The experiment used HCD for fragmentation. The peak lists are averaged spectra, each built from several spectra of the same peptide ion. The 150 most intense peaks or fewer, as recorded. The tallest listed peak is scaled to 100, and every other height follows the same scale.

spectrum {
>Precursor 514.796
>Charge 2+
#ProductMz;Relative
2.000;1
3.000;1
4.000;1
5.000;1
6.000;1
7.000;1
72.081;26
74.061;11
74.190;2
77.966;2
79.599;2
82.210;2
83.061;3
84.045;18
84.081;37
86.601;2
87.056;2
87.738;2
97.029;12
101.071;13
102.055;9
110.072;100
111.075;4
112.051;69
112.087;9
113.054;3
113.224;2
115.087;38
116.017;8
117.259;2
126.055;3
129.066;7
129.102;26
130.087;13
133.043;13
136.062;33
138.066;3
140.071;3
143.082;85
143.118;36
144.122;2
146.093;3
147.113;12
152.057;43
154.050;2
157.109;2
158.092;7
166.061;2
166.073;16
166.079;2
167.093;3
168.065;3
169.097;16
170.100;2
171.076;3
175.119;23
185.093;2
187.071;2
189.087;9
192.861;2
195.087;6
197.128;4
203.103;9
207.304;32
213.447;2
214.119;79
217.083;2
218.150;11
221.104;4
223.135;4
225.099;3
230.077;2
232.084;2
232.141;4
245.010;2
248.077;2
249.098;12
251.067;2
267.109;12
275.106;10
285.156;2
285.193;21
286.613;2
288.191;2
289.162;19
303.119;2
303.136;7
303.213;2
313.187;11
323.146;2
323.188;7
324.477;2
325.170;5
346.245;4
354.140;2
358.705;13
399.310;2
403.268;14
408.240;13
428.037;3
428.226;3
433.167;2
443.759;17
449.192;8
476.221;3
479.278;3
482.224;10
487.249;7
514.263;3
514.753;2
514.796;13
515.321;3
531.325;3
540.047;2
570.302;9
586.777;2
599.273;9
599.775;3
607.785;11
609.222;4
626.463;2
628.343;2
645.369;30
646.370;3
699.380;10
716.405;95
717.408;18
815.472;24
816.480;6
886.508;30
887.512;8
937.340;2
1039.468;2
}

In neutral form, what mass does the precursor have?
Result 1027.577 Da; calc: (m/z − 1.00728) × 2.

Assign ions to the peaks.
72.08 = imm. V; 84.05 = imm. Q-NH3; 84.08 = imm. K-NH3; 87.06 = imm. N; 101.07 = imm. Q; 115.09 = a2+; 129.10 = y1-H2O+; 130.09 = y1-NH3+; 143.08 = b2+; 147.11 = y1+; 214.12 = b3+; 218.15 = y2+; 285.16 = int(VAN); 285.19 = a4+; 313.19 = b4+; 323.19 = y6++; 346.25 = y3+; 358.71 = y7++; 403.27 = y4+; 408.24 = y8++; 428.23 = int(NQGK); 443.76 = y9++; 479.28 = y10++; 514.80 = precursor++; 531.33 = y5+; 628.34 = y6-NH3+; 645.37 = y6+; 646.37 = y6+ M+1; 699.38 = y7-NH3+; 716.41 = y7+; 717.41 = y7+ M+1; 815.47 = y8+; 816.48 = y8+ M+1; 886.51 = y9+; 887.51 = y9+ M+1

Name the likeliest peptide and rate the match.
AAAVANQGKAK (confidence 99%)

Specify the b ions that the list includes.
b2, b3 and b4.

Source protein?
2,3-bisphosphoglycerate-dependent phosphoglycerate mutase (gpmA, P62707), residues 240 to 250.